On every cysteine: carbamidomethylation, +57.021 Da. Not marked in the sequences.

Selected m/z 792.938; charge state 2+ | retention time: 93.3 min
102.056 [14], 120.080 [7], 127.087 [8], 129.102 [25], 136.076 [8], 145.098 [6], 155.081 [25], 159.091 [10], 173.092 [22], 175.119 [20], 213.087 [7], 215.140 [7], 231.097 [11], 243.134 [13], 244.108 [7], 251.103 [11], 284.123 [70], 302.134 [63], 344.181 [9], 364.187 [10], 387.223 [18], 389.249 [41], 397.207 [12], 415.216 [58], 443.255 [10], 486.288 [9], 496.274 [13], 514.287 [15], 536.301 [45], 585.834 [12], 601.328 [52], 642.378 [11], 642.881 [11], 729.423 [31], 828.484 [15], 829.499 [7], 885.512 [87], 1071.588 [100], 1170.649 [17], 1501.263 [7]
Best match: ATELVWGVKPDLTR
Certainty: 99%
Modifications: none
Elemental formula: C72H117N19O21
Intensity explained: 91%
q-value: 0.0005
Protein match: Metallodipeptidase (DASC09_003940, A0AAV5QEC6)
Residues: 407-420
Residues the ladder does not order: A1-T2, P10-D11, L12-T13
Fragment matches: E immonium 102.056; a2 145.098; b2-H2O 155.081; W immonium 159.091; b2 173.092; y1 175.119; int PD 213.087; int LT 215.140; int TE 231.097; int EL 243.134; int WG 244.108; b3-H2O 284.123; b3 302.134; int TEL 344.181; a4 387.223; y3 389.249; b4-H2O 397.207; b4 415.216; y8²⁺ 443.255; a5 486.288; b5-H2O 496.274; b5 514.287; y9²⁺ 536.301; y10²⁺ 585.834; y5 601.328; y11²⁺ 642.378; y11²⁺+i 642.881; y6 729.423; y7 828.484; y8 885.512; y9 1071.588; y10 1170.649

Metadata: Sample species: Saccharomycopsis capsularis. Cells scraped from plates, lysed and digested with LysC/trypsin using Preomics iST kit, with or without iST column fractionation; C18 nanoLC (60 or 180 min gradient) on Q Exactive, data-dependent top-12 HCD. Sample conditions: strain: NRRL Y-17639; genotype: wild type; material: cells; medium: YPD agar; time: vegetative growth, 3 days. The enzyme used for digestion was trypsin. MS2 spectra: HCD, acquired on Q Exactive.